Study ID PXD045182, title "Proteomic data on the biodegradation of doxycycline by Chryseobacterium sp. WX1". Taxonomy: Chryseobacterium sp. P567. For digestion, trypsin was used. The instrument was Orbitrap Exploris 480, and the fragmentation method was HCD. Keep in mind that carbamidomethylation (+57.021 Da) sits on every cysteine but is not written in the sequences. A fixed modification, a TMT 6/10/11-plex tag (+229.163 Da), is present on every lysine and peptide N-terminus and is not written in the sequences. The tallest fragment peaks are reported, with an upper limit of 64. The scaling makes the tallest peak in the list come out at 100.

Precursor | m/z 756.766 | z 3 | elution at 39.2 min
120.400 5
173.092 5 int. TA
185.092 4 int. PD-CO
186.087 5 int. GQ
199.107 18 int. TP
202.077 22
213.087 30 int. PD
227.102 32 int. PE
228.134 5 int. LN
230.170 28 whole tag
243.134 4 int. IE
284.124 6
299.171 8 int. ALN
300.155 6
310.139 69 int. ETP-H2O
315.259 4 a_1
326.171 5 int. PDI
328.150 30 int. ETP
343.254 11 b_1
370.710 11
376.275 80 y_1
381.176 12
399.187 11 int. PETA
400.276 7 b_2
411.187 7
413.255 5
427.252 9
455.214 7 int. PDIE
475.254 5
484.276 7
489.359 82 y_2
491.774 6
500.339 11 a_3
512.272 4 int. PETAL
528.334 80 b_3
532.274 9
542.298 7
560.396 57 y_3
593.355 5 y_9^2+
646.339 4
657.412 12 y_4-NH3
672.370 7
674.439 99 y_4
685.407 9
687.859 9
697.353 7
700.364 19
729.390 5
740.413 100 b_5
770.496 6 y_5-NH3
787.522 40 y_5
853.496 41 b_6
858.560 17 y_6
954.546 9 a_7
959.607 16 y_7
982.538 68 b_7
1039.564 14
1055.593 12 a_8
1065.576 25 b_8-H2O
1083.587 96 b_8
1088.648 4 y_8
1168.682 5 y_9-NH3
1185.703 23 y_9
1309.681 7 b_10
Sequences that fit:
#1 IGQPDIETPETALNALK, secure, 99%
Bonds covered: 15 of 16
Residues the ladder does not order: P4-D5